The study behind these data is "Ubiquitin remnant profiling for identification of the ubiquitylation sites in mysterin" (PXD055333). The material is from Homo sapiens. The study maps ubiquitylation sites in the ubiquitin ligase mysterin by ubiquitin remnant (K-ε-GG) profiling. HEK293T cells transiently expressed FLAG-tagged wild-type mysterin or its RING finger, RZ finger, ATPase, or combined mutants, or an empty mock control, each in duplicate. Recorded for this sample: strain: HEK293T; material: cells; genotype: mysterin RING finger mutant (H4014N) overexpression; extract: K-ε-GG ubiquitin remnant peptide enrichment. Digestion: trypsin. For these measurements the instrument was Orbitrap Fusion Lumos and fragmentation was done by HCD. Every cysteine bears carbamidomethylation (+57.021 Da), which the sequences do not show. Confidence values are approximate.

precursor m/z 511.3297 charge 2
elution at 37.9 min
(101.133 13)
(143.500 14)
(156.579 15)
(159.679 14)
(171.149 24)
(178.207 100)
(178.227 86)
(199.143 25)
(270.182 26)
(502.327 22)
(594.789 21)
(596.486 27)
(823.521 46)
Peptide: VVALHLK[GG]K - 0.75 / VVALHLKK[GG] - 0.10
Annotated peaks (first sequence):
y(6)+: 823.52
b(3)+: 270.18
b(2)+: 199.14
a(2)+: 171.15
y(3)+: 502.33